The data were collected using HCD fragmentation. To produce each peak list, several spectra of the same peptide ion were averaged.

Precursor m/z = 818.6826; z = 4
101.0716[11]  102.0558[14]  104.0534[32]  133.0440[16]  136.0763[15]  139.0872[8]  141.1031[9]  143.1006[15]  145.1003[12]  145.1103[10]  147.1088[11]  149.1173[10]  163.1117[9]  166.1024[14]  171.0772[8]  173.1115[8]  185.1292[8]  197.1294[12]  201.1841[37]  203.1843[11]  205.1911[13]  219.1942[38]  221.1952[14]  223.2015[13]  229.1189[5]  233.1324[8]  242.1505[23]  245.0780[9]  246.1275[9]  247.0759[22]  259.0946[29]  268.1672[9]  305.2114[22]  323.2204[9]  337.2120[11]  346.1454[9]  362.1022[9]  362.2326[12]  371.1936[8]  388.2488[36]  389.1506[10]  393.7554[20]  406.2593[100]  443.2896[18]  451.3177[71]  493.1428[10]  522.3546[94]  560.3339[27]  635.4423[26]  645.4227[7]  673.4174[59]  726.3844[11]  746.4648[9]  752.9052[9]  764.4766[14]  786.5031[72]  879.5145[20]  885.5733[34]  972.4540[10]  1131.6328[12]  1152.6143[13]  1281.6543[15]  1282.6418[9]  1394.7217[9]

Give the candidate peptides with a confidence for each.
  [iTRAQ8plex]-TPGLLVMDMDSTAIQIEC[Carbamidomethyl]IDEIAK[iTRAQ8plex] [0.99]

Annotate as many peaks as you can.
imm(Q): 101.0716
imm(E): 102.0558
imm(M): 104.0534
imm(C(cam)): 133.0440
AI internal: 185.1292
ID internal: 229.1189
IQ internal: 242.1505
DE internal: 245.0780
MD internal: 247.0759
PGL internal: 268.1672
whole tag: 305.2114
VMD internal: 346.1454
DMD internal: 362.1022
QIE internal: 371.1936
C[Carbamidomethyl]ID internal: 389.1506
b1: 406.2593
y1: 451.3177
MDMD internal: 493.1428
y2: 522.3546
b3: 560.3339
y3: 635.4423
a4: 645.4227
b4: 673.4174
y4-H2O: 746.4648
y10-H2O++: 752.9052
y4: 764.4766
b5: 786.5031
y5: 879.5145
b6: 885.5733
b8: 1131.6328
y7: 1152.6143
y8: 1281.6543
y8 isotope: 1282.6418
y9: 1394.7217

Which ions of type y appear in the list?
y1, y2, y3, y4, y5, y7, y8 and y9.

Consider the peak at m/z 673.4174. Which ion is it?
m/z 673.4174 represents b4, namely the first 4 residues (TPGL), charge 1+.